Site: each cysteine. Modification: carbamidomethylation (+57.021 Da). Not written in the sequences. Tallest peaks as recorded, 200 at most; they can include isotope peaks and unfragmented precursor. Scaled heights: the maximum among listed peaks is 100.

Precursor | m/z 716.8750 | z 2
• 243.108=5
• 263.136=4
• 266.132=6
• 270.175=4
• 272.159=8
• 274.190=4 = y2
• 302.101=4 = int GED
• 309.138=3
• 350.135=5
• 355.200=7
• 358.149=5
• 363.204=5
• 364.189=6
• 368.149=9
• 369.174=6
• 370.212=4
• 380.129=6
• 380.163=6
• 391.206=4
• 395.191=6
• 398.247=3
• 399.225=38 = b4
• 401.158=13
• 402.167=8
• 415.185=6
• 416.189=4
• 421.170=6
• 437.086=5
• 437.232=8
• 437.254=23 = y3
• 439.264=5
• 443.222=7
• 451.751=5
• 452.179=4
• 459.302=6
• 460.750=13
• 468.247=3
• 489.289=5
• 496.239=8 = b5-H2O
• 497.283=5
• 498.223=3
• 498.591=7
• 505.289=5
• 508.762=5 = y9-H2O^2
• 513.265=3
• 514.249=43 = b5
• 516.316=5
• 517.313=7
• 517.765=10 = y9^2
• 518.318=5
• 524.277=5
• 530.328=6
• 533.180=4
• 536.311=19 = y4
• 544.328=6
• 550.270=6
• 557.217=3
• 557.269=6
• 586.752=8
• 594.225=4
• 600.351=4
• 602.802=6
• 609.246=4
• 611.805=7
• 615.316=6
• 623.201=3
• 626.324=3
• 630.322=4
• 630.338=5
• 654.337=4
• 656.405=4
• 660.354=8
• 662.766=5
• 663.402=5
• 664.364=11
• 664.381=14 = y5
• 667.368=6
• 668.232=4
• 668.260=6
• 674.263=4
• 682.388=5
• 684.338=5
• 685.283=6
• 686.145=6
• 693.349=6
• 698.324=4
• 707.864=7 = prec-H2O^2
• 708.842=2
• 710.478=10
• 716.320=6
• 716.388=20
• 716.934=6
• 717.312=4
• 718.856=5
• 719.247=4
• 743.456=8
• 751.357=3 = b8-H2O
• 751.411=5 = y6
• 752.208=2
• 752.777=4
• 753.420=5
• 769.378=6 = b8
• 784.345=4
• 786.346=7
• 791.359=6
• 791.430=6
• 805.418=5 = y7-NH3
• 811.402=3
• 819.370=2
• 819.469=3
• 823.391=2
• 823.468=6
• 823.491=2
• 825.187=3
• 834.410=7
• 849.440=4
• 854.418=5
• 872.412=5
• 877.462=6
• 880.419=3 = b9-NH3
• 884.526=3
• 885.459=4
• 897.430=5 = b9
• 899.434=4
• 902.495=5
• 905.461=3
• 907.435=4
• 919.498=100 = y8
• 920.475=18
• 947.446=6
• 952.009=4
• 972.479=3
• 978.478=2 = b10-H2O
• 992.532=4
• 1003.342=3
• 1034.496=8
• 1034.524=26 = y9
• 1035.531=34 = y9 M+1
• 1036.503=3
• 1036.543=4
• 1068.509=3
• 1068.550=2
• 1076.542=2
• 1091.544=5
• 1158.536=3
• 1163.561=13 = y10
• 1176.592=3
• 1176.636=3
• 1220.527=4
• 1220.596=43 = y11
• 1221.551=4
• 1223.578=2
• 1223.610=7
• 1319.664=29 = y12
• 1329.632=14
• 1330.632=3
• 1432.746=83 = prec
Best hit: LVGEDPASQVYVR [confident, 99%]
Mods: none
Matched intensity: 43%
Backbone bonds with an ion: 10 of 12
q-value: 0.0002
Protein match: Bifunctional protein FolD (folD, B8H4A3)
Species: Caulobacter vibrioides
Measured neutral mass: 1431.735 Da
Cleavage: one end was not made by the enzyme

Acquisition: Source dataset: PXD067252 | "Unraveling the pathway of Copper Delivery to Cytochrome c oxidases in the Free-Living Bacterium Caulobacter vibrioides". This one is from Caulobacter vibrioides NA1000. The sample: strain: NA1000; material: whole cells. The digest was prepared with trypsin. Note that the instrument was timsTOF Pro.